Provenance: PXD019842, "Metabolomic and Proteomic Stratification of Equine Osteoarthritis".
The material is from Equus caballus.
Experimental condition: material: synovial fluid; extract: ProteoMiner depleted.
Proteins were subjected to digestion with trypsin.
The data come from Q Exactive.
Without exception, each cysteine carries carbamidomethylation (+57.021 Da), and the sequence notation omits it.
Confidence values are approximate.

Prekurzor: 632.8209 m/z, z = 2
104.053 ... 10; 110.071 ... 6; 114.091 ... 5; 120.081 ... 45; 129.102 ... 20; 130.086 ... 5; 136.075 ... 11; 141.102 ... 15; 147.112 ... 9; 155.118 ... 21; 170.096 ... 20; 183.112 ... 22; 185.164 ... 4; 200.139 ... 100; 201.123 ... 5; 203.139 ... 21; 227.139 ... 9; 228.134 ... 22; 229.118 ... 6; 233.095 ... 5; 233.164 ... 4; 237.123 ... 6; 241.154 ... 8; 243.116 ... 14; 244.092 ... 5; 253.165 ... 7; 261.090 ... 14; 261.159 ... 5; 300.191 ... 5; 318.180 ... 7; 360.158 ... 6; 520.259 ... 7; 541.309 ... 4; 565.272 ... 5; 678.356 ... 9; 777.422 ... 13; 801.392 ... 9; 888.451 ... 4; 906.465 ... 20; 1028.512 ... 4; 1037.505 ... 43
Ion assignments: 237.123 -> y2 | 565.272 -> y5 | 678.356 -> y6 | 777.422 -> y7 | 906.465 -> y8 | 1037.505 -> y9 | 228.134 -> b2 | 1028.512 -> b9 | 888.451 -> y8-H2O | 200.139 -> a2 | 201.123 -> internal EV-CO | 229.118 -> internal EV | 233.095 -> internal ME-CO | 261.090 -> internal ME | 360.158 -> internal MEV | 104.053 -> imm. M | 120.081 -> imm. F
Call: NIMEVLRGDFA - 0.99
Precursor mass error: -0.7 ppm; Explained intensity: 56%; Bond coverage: 6 of 10; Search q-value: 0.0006; Source protein: Fibrinogen alpha chain (FGA, A0A3Q2HTG2); Taxon: Equus caballus; Measured neutral mass: 1263.627 Da; Peptide ends: one end was not made by the enzyme